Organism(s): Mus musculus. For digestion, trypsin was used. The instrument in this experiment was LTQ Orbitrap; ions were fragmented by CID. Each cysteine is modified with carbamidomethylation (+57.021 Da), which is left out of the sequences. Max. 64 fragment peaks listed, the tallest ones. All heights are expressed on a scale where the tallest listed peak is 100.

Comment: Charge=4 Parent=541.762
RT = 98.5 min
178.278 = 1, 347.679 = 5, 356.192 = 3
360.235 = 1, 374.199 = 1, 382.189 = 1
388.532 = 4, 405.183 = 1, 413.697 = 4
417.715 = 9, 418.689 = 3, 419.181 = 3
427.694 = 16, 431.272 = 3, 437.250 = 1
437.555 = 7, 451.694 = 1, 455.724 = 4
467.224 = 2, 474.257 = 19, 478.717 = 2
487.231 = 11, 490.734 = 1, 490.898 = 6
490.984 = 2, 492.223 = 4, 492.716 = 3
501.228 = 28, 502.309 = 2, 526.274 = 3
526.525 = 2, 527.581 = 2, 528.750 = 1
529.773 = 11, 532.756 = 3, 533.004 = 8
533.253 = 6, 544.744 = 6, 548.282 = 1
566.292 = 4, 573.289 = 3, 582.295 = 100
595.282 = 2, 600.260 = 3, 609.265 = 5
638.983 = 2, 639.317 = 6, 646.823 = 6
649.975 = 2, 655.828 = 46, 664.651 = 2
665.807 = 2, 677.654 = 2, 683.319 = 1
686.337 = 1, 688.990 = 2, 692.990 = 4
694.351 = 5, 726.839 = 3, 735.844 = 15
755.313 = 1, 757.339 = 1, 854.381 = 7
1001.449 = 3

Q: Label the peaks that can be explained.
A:
y3	360.235
y4	431.272
y5	502.309
y7^2	374.199
y8^2	417.715
y9^2	474.257
y11^2	582.295
y11^3	388.532
y12^2	655.828
y12^3	437.555
y13^2	735.844
y13^3	490.898
y18^3	688.990
b4	437.250
b5	566.292
b6	694.351
b6^2	347.679
b7	854.381
b7^2	427.694
b8	1001.449
b8^2	501.228
b9^2	544.744
b10^2	609.265
b11^2	665.807
y10-H2O^2	529.773
y11-H2O^2	573.289
y12-H2O^2	646.823
y13-H2O^2	726.839
b5-H2O	548.282
b7-H2O^2	418.689
b7-NH3^2	419.181
b8-H2O^2	492.223
b8-NH3^2	492.716
b10-H2O^2	600.260
b13-H2O^2	757.339
internal-SHLE	467.224

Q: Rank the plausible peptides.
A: VSHLEQCFSELSNMAAGRK, 99%

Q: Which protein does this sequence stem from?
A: Spectrin beta chain, erythrocytic (Sptb, P15508), residues 604 to 622.

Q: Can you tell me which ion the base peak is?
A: m/z 582.295: y11^2, the last 11 residues (SELSNMAAGRK), charge 2+.

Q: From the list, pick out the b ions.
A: b4, b5, b6, b7, b8, b9, b10 and b11.

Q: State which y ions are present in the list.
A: y3, y4, y5, y7, y8, y9, y11, y12, y13 and y18.